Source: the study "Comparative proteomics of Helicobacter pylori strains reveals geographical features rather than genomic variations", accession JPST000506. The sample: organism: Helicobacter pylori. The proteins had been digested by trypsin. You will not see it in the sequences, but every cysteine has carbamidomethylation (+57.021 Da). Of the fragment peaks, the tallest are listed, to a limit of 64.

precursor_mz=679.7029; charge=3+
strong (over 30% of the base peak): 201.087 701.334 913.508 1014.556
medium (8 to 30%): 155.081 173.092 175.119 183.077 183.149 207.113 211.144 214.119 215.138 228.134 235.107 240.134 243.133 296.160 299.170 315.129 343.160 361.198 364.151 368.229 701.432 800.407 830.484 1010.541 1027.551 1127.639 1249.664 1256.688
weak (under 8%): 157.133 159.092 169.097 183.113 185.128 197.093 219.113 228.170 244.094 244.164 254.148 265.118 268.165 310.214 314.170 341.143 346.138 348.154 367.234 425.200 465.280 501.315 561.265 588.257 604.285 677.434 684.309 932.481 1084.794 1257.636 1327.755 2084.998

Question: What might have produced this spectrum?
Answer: VNEAFVKPAAPLVPNEWR
Reliability: 0.99

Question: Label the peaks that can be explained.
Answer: 159.092 -> W immonium; 175.119 -> y1; 197.093 -> b2-NH3; 214.119 -> b2; 240.134 -> internal-PAA; 310.214 -> internal-PLV; 315.129 -> internal-NEA; 341.143 -> internal-PNE; 343.160 -> b3; 348.154 -> internal-EAF; 361.198 -> y2; 368.229 -> internal-KPAA; 561.265 -> b5; 604.285 -> y4; 684.309 -> y5-NH3; 701.334 -> y5; 800.407 -> y6; 1010.541 -> y8; 1027.551 -> b10; 1249.664 -> y11

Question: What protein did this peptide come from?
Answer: Cag pathogenicity island protein (HP0538, Q75X50, Helicobacter pylori), residues 146 to 163; it is shared, with other genes numbering 2.

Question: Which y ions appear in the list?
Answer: y1, y2, y4, y5, y6, y8 and y11.

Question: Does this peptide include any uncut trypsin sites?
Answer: None present.

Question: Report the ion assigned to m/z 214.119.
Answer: The annotation at m/z 214.119 is b2, which stands for the first 2 residues (VN), charge 1+.